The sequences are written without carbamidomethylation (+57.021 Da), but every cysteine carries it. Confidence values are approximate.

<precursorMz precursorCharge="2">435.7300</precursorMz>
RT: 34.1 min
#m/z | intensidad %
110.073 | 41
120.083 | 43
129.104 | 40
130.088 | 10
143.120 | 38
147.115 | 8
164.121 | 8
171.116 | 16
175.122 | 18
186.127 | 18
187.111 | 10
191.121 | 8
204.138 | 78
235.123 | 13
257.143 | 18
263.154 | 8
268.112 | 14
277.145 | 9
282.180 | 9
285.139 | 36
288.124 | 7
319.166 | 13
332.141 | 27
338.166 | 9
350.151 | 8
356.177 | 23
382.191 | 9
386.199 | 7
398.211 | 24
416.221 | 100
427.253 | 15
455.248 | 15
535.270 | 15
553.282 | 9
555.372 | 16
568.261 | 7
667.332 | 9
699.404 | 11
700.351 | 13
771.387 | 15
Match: VAFHPDGK, 99%
PTMs: none | Formula: C40H59N11O11 | Monoisotopic mass: 869.4396 Da | Precursor error: +6.8 ppm | Explained intensity: 82% | Backbone bonds with an ion: 7 of 7 | Protein: Eukaryotic translation initiation factor 3 subunit I (EIF3I, Q13347) | Species: Homo sapiens | Neutral mass: 869.445 Da | Order not shown by the fragments: none
Identified fragments: y4 416.221, y2 204.138, F immonium 120.083, H immonium 110.073, y1-H2O 129.104, a2 143.120, int. FH 285.139, y4-H2O 398.211, int. AFH 356.177, int. FH-CO 257.143, y2-H2O 186.127, b2 171.116, y5-H2O 535.270, a4 427.253, y7 771.387, b4 455.248, y6 700.351, int. HP 235.123, y3 319.166, y2-NH3 187.111, y1-NH3 130.088, int. FHP 382.191, b6 667.332, y5 553.282, y5 2+ 277.145, int. HPD 350.151, y1 147.115, y7 2+ 386.199

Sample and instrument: In terms of species, the sample is from Homo sapiens. Note that fragmentation was by HCD.